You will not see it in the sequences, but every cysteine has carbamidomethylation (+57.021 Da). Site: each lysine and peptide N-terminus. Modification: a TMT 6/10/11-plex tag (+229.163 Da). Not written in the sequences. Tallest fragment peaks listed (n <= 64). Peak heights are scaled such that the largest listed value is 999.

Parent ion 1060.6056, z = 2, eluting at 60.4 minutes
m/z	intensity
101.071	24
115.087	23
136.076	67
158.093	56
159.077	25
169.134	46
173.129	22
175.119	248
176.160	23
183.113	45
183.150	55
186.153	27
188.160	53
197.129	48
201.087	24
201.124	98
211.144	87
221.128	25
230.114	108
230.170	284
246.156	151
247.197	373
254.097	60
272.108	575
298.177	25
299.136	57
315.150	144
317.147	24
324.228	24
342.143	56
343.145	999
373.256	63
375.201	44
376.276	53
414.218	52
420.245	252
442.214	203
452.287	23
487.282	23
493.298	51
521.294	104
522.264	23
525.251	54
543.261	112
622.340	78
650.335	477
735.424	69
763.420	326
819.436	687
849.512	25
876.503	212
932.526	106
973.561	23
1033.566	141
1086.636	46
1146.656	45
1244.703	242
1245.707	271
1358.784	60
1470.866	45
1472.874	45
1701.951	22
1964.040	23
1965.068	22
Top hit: W(+3.99)TELLPLIQQYEVVR [probable, 90%]
Modified residues: oxidation to kynurenine on W1; Elemental formula: C96[13C]4H159N22[15N]O27; Calculated mass: 2119.1880 Da; Matched intensity: 38%; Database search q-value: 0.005; From protein: Ribonuclease inhibitor (Rnh1, Q91VI7); Residues whose order the peaks leave open: I8-E12
Assigned peaks:
immonium Q: 101.071
immonium Y: 136.076
y1-NH3: 158.093
y1: 175.119
cleaved tag: 230.170
LLP internal: 324.228
y3: 373.256
b1: 420.245
PLIQ internal: 452.287
a2: 493.298
b2: 521.294
a3: 622.340
b3: 650.335
a4: 735.424
b4: 763.420
b5: 876.503
b6: 973.561
b7: 1086.636
y10: 1244.703
y10 isotope: 1245.707
y12: 1470.866

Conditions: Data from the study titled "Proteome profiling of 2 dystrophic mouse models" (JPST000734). Sample origin: Mus musculus. Sample details: strain: C57BL/6 background; material: tibialis anterior muscle; health: mixed: healthy and Duchenne muscular dystrophy models; time: 16 weeks of age; multiplexed genotypes: wild type, mdx, mdx52 (3 mice each); fraction: IEF fraction 49. The proteins were cleaved with trypsin. Instrument = Q Exactive; fragmentation = HCD.